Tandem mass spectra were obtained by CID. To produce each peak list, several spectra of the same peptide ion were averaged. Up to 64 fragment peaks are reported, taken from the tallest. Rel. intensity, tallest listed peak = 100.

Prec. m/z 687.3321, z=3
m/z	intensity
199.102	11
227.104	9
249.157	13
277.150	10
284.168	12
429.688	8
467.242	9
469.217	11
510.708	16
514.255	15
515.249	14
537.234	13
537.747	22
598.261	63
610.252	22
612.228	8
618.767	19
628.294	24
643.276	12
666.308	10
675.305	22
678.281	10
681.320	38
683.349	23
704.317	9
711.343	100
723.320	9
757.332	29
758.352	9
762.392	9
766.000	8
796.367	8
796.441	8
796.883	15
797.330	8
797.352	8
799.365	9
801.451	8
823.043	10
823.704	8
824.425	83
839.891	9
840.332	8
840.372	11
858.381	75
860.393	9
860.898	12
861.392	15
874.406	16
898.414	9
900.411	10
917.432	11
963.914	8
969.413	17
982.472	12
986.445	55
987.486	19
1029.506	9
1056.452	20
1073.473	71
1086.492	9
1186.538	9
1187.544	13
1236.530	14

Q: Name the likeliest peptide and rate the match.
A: PEIEELLYSQTENTEHK
Assignment confidence: 99%

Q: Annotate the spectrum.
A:
m/z 199.102: a(2)
m/z 227.104: b(2)
m/z 249.157: internal LY-CO
m/z 277.150: internal LY
m/z 284.168: y(2)
m/z 429.688: y(7)++
m/z 469.217: b(4)
m/z 514.255: y(4)
m/z 537.234: y(9)++
m/z 598.261: b(5)
m/z 610.252: y(10)-NH3++
m/z 618.767: y(10)++
m/z 628.294: y(5)
m/z 666.308: y(11)-H2O++
m/z 675.305: y(11)++
m/z 681.320: prec-H2O+++
m/z 683.349: a(6)
m/z 711.343: b(6)
m/z 757.332: y(6)
m/z 796.367: y(13)++
m/z 796.441: a(7)
m/z 824.425: b(7)
m/z 840.372: y(7)-H2O
m/z 858.381: y(7)
m/z 860.898: y(14)++
m/z 861.392: y(14)++ isotope
m/z 917.432: y(15)++
m/z 969.413: y(8)-NH3
m/z 986.445: y(8)
m/z 987.486: b(8)
m/z 1056.452: y(9)-NH3
m/z 1073.473: y(9)
m/z 1236.530: y(10)

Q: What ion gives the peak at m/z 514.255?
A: m/z 514.255 corresponds to y(4), i.e. the last 4 residues (TEHK), charge 1+.

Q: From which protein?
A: Sucrose synthase 2 (SUS1, P49036), residues 551 to 567.

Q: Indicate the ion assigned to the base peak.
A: m/z 711.343 is labelled b(6), which refers to the first 6 residues (PEIEEL), charge 1+.